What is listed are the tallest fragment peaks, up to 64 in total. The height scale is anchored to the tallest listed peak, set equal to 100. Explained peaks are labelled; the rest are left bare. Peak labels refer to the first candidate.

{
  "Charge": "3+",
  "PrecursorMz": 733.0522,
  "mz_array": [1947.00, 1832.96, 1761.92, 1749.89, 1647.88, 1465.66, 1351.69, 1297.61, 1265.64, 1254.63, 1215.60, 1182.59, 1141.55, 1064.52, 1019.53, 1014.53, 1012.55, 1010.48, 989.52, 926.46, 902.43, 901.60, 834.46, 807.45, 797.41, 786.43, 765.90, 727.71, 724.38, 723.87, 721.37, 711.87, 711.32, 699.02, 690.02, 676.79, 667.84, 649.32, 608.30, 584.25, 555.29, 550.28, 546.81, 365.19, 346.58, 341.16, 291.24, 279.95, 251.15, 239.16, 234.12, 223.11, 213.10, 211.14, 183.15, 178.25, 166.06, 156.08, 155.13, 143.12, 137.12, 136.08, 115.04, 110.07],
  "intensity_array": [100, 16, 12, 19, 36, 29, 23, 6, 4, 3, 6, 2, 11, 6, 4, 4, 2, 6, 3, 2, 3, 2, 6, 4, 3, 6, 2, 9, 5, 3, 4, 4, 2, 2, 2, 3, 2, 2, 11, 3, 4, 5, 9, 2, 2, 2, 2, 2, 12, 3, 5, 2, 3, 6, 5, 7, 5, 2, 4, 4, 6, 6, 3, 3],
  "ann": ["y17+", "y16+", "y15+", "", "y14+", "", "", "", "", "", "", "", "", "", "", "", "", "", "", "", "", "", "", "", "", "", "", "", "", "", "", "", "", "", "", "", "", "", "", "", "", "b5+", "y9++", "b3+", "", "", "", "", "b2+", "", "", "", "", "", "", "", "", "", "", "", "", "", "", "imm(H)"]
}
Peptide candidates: {"IHNANPELTDGQIQAMLR(+10)R(+10)": 0.60}

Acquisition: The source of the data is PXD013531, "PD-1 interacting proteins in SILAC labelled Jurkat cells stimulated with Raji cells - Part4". Species sampled: Homo sapiens. The sample: strain: Jurkat T cells with heavy-labelled Raji B cells; material: PD-1-OST affinity-purified complexes from cell lysate; extract: Strep-Tactin affinity purification. Digest: trypsin. Spectrometer: Orbitrap Fusion Lumos. Peaks come from MaxQuant's processed lists, in which most multiply charged fragments are given as 1+.